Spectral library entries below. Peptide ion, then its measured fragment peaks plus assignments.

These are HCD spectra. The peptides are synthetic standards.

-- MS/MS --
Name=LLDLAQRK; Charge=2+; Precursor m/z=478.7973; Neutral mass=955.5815
# Peak m/z	RelativeIntensity	annotation
119.76	219
119.77	104
129.10	426	y1-H2O
130.09	145	y1-NH3
147.11	610	y1
199.18	7951	a2
201.12	105	internal-LD-CO
211.72	158
211.75	145
227.18	5130	b2
229.12	232	internal-LD
300.15	107	internal-DLA
303.21	529	y2
308.20	913	y5(2+)
342.20	4809	b3
365.71	6863	y6(2+)
401.22	133
405.75	278	b7(2+)
406.25	139
413.24	522	internal-LDLA
422.26	5400	y7(2+)
427.30	650
427.75	134
431.27	1629	y3
432.27	214
450.26	373
455.29	592	b4
456.29	644
456.79	243
457.28	113
461.29	577
461.77	248
469.79	1341	precursor-H2O(2+)
470.29	1853	precursor-NH3(2+)
471.29	135
485.29	126	y4-NH3
498.33	184	a5
502.31	4408	y4
526.32	389	b5
584.32	131
602.34	295
615.39	3246	y5
712.42	275
713.40	470	y6-NH3
714.39	115
730.42	10000	y6
810.48	572	b7
811.47	208
828.50	557
843.50	737	y7
How sure: near certain, 99%

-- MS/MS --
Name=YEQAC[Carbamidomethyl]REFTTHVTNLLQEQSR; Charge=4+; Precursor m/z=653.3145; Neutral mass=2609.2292
# Peak m/z	RelativeIntensity	annotation
110.07	345	imm(H)
120.08	737	imm(F)
129.10	939
136.08	1836	imm(Y)
143.12	425
147.11	387
157.10	249
173.13	361	internal-VT-CO
175.12	462	y1
185.09	320
185.16	300
186.12	366
199.18	333
201.12	594	internal-VT
215.14	319
243.13	256
262.15	496	y2
265.12	1237	a2
271.14	274
293.11	776	b2
315.15	845	y5-H2O(2+)
324.16	368	y5(2+)
380.70	396	y6(2+)
390.21	1370	y3
519.25	2847	y4
566.25	265
573.92	529
579.93	1100	b14(3+)
585.94	340
591.65	592
602.62	257
608.29	313
615.79	367
617.95	598
629.30	571	y5-H2O
630.28	1067	y5-NH3
633.99	288
634.64	322
635.33	327
636.81	311
640.31	262
644.31	289
645.30	324
646.66	338
647.00	843
647.31	9878	y5
647.66	475
674.82	585
680.32	532
694.41	462
712.31	613	b11(2+)
723.34	487
725.02	346
725.35	521
730.70	638	y18(3+)
737.92	453
743.43	459
760.40	1262	y6
761.84	744	b12(2+)
762.04	334
762.35	440
767.38	298
767.71	1007
773.38	2854	y19(3+)
779.87	508
781.44	435
787.91	366
810.72	349
812.36	571	b13(2+)
813.41	255
816.40	1309	y20(3+)
824.42	300
824.92	337
837.43	284	y14(2+)
838.94	267
844.44	259
847.38	312
855.39	504
857.94	501
860.38	1509	b14-H2O(2+)
866.48	277
869.39	7695	b14(2+)
871.98	677
878.93	286
879.43	370
879.96	390
886.44	258
886.96	894
887.47	1110
893.94	272
894.45	284
911.93	1638
916.92	262	b15-H2O(2+)
917.42	483	b15-NH3(2+)
925.93	10000	b15(2+)
935.37	347
968.47	311
982.47	1865	b16(2+)
1046.50	326	b17(2+)
1088.57	568	y9
How sure: near certain, 99%

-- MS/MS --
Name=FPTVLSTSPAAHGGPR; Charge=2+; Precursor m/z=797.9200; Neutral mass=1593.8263
# Peak m/z	RelativeIntensity	annotation
147.42	215
147.46	210
179.82	179
183.31	183
201.12	239	internal-TV
206.13	189
217.13	880	a2
245.13	1234	b2
272.20	179
276.73	217
280.16	296	internal-PTV-H2O
282.90	186
288.30	204
289.47	191
298.18	949	internal-PTV
320.93	202
328.17	664	b3-H2O
329.19	197	y3
344.16	182
346.18	1538	b3
368.25	192
373.22	220
386.21	1234	y4
399.24	275
401.22	402
409.22	309
411.26	1302	internal-PTVL
417.25	1128	a4
427.23	1959	b4-H2O
440.25	193
445.24	2838	b4
464.00	201
475.74	278	y10(2+)
490.22	183
496.26	218
498.29	184	internal-PTVLS
499.80	190
514.26	370
519.26	267	y11(2+)
523.27	1103	y5
530.33	1728	a5
540.32	906	b5-H2O
552.89	193
558.33	3266	b5
575.80	1015	y12(2+)
594.31	543	y6
597.30	275
598.29	192
625.34	1613	y13(2+)
627.35	1285	b6-H2O
634.27	227
645.36	1254	b6
665.34	213	y7
666.85	874	y14-H2O(2+)
675.86	1865	y14(2+)
686.36	203
709.24	177
710.39	497
715.38	510	y15-H2O(2+)
718.41	247	a7
724.39	3768	y15(2+)
728.40	811	b7-H2O
729.41	202
733.75	182
734.82	199
746.41	708	b7
757.89	183
762.40	7204	y8
770.86	195
775.91	349
779.91	3174
788.91	7504	precursor-H2O(2+)
789.90	439
794.20	204
805.44	202	a8
809.27	217
815.43	1225	b8-H2O
833.44	947	b8
849.43	4776	y9
943.91	204
947.08	183
950.48	4169	y10
970.20	182
979.45	213
981.65	199
993.96	182
1001.51	404
1019.49	278
1037.51	10000	y11
1059.16	211
1079.05	197
1122.47	238
1150.59	6806	y12
1209.63	732	b12
1233.20	185
1249.67	1142	y13
1333.20	209
1350.71	1682	y14
1414.07	181
1499.28	220
How sure: near certain, 99%